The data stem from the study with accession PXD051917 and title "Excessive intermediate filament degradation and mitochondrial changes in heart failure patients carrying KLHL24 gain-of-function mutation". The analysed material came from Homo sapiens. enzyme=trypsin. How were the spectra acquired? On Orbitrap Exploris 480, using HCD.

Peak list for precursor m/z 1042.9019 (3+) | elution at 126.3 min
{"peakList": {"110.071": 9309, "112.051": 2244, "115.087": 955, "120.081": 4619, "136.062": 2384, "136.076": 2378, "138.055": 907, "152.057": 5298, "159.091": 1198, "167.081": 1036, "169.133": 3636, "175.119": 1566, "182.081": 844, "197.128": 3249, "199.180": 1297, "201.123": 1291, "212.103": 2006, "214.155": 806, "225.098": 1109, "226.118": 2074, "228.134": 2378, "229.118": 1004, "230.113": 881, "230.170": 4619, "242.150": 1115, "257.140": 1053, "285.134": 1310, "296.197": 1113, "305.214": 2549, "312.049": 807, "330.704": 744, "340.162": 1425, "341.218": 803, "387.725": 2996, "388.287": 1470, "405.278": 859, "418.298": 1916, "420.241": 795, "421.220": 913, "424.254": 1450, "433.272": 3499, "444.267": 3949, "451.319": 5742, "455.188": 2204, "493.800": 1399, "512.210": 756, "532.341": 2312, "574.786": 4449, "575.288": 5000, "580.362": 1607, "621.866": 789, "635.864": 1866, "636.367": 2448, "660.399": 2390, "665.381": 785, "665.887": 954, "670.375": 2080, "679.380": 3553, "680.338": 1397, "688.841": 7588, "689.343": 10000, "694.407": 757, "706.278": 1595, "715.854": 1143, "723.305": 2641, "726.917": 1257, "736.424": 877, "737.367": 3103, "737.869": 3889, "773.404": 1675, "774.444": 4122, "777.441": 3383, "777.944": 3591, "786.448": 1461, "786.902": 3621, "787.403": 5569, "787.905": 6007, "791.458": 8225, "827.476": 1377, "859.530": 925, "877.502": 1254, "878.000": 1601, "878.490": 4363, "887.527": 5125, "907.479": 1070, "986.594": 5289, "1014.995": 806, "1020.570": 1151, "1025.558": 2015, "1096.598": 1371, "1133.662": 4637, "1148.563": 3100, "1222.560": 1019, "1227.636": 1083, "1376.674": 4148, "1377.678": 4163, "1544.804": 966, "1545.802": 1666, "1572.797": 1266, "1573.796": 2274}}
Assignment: [+304.2071]-QVQNLVFHSLTVTQMAFSPNEK[+304.2071]
Confidence: very strong, 99%
Modifications: a TMTpro tag on the N-terminus and a TMTpro tag on K22; Monoisotopic mass: 3125.6829 Da; Mass error: +0.3 ppm; Matched intensity: 38%; Backbone bonds with an ion: 18 of 21; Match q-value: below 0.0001
Peak annotations: 110.07 -> Imm-H, 120.08 -> Imm-F, 305.21 -> tag ion, 405.28 -> a1+, 433.27 -> b1+, 451.32 -> y1+, 532.34 -> b2+, 580.36 -> y2+, 635.86 -> b8++, 636.37 -> b8++ iso1, 660.40 -> b3+, 670.38 -> b9-H2O++, 679.38 -> b9++, 694.41 -> y3+, 726.92 -> b10-H2O++, 774.44 -> b4+, 777.44 -> b11-H2O++, 777.94 -> b11-H2O++ iso1, 786.45 -> b11++, 791.46 -> y4+, 859.53 -> a5+, 877.50 -> b13-H2O++, 878.00 -> b13-H2O++ iso1, 878.49 -> y5+, 887.53 -> b5+, 986.59 -> b6+, 1025.56 -> y6+, 1096.60 -> y7+, 1133.66 -> b7+, 1227.64 -> y8+